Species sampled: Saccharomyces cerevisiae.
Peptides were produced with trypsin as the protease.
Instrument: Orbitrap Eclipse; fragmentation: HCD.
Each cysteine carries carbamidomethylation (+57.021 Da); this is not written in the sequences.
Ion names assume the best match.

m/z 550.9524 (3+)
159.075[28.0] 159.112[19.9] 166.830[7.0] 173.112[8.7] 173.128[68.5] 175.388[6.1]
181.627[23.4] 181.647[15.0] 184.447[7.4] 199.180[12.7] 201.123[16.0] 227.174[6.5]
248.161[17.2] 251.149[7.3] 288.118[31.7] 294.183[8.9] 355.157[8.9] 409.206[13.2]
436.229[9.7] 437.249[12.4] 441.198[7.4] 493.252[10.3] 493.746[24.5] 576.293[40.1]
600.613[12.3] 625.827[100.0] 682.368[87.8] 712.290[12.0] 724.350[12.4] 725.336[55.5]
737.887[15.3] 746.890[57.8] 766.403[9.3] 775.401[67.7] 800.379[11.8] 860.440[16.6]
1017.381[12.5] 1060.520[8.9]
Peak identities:
437.249 → y3
766.403 → y6
576.293 → y9 2+
625.827 → y10 2+
682.368 → y11 2+
746.890 → y12 2+
775.401 → y13 2+
159.075 → b2
288.118 → b3
737.887 → y12-H2O 2+
173.128 → int. SL-CO
201.123 → int. SL
Candidates:
#1 TGEIVNRDESLVYR (99%)
Mods: none | Explained intensity: 60% | Bonds covered: 7 of 13 | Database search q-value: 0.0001 | Protein match: Protein OS-9 homolog (YOS9, Q99220) | Protein's organism: Saccharomyces cerevisiae | Observed mass: 1649.835 Da